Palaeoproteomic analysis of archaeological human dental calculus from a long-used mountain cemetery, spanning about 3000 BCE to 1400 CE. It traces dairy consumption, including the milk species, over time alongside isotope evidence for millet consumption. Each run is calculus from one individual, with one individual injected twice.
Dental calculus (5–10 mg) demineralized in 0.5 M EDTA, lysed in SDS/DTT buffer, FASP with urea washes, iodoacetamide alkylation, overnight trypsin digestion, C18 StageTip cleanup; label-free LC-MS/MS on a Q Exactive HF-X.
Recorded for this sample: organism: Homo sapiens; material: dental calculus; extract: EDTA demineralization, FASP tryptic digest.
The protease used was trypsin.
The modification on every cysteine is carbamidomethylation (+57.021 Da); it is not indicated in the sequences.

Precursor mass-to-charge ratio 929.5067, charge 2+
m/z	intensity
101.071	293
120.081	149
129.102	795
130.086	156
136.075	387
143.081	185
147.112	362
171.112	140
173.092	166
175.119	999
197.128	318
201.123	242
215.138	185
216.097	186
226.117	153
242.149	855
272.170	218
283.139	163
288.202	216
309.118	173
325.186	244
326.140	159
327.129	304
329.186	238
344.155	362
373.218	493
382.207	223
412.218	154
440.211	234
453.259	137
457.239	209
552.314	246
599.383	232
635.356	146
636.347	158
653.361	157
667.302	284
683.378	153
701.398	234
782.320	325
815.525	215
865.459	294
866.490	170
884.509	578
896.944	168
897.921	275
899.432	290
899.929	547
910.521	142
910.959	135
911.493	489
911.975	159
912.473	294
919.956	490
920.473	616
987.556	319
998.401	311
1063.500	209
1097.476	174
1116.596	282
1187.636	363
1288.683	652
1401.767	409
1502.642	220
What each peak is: {"175.119": "y1 +R", "288.202": "y2 +L", "987.556": "y9", "1116.596": "y10 +E", "1187.636": "y11 +A", "1288.683": "y12 +T", "1401.767": "y13 +L", "216.097": "b2 +QS", "344.155": "b3 +Q", "457.239": "b4 +I", "327.129": "b3-NH3", "440.211": "b4-NH3", "552.314": "b5-H2O", "653.361": "b6-H2O", "101.071": "a1"}
Matches:
1) QSQILTAEGDKQSAILR, 99%
Molecular formula: C78H136N24O28
Calculated monoisotopic mass: 1856.9956 Da
Error: +1.8 ppm
Backbone bonds with an ion: 9 of 16
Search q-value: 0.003
Precursor neutral mass: 1856.999 Da